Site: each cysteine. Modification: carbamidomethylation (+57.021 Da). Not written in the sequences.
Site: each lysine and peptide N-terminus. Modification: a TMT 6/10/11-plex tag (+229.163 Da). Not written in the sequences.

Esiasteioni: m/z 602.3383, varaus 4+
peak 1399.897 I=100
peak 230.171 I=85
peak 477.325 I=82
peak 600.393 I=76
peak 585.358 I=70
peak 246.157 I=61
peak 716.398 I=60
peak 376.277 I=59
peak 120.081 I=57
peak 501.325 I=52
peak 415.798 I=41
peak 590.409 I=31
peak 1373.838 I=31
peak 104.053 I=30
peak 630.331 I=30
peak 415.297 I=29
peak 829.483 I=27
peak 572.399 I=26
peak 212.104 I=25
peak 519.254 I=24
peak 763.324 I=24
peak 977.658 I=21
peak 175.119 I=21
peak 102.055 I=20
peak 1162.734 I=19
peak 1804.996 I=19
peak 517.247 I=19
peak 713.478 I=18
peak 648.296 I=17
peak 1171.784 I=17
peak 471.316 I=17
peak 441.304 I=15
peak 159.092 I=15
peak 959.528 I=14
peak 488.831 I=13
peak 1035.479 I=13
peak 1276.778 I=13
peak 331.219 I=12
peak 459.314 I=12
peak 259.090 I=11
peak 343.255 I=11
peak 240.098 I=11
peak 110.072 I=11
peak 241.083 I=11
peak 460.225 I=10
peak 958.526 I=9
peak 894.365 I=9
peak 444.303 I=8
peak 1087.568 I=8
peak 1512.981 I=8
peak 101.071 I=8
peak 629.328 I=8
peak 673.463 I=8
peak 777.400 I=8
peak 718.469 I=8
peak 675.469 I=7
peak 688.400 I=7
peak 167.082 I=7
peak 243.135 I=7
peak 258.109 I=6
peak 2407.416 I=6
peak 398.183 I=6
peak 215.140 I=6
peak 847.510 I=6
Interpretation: TIGVITKLDLMDEGTDAR 0.99
Mods: only the fixed ones | Precursor mass error: -0.0 ppm | Explained intensity: 40% | Bonds covered: 13 of 17 | Neutral mass: 2405.324 Da
Assigned peaks:
b9 1399.90
whole tag 230.17
b4 600.39
y2 246.16
b3 501.33
imm M 104.05
a4 572.40
y5 519.25
y7 763.32
y1 175.12
imm E 102.06
b5 713.48
y6 648.30
b7 1171.78
b1 331.22
y8 894.37
b2 444.30
b10 1512.98

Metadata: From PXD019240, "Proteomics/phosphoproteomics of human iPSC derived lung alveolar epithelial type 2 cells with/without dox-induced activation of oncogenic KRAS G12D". Biological source: Homo sapiens. Experimental condition: strain: iPSC line with NKX2-1 GFP and SFTPC tdTomato reporters; material: iPSC-derived alveolar epithelial type 2 cells; genotype: doxycycline-inducible KRAS G12D in AAVS1; extract: whole proteome; tmt mix: doxycycline vs vehicle. The protease used was trypsin. The peptides were measured on Q Exactive HF-X. Processing: isotope clusters collapsed and converted to charge 1; other peaks left as measured.